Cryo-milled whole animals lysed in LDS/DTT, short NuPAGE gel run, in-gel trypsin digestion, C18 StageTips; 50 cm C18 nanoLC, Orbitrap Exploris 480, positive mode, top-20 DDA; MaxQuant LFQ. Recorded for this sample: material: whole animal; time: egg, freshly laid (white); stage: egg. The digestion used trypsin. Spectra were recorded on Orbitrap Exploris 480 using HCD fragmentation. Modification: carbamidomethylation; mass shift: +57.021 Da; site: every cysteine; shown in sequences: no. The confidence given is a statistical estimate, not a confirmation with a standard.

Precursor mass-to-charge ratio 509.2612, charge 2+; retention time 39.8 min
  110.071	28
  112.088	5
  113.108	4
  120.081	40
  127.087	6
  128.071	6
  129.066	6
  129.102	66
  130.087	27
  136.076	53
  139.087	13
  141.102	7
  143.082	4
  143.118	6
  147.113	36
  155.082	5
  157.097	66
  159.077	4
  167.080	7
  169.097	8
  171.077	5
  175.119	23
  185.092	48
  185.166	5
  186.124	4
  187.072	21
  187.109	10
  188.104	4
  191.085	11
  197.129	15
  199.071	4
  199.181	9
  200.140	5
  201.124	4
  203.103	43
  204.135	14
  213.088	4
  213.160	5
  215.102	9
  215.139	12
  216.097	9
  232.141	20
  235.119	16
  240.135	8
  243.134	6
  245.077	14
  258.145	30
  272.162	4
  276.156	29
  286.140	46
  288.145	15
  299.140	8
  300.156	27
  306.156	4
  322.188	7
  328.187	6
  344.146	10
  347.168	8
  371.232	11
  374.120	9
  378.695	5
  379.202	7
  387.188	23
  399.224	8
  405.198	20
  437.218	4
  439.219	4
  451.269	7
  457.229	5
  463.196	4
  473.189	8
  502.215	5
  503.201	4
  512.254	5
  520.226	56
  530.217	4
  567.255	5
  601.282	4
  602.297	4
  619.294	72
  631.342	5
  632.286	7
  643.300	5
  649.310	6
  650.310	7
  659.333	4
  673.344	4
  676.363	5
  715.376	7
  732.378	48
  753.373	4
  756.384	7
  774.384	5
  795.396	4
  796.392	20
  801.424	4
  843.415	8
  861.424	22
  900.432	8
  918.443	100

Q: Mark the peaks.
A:
147.113	y1+
276.156	y2+
405.198	y3+
520.226	y4+
619.294	y5+
732.378	y6+
861.424	y7+
918.443	y8+
157.097	b2+
286.140	b3+
399.224	b4+
130.087	y1-NH3+
387.188	y3-H2O+
502.215	y4-H2O+
503.201	y4-NH3+
601.282	y5-H2O+
843.415	y7-H2O+
900.432	y8-H2O+
139.087	b2-H2O+
129.102	a2+
258.145	a3+
371.232	a4+
159.077	internal GE-CO
185.166	internal IV-CO
187.072	internal GE
187.109	internal VD-CO
213.160	internal IV
215.102	internal VD
215.139	internal EI-CO
243.134	internal EI
245.077	internal DE
300.156	internal GEI
328.187	internal IVD
344.146	internal VDE
374.120	internal DEE
457.229	internal EIVD
473.189	internal VDEE

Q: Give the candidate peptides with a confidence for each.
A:
1) VGEIVDEEK, secure

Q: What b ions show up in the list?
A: b2, b3 and b4.

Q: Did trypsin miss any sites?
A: None.

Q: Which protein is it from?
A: Cytochrome b5 (100134922, Q1HQ61), residues 75 to 83.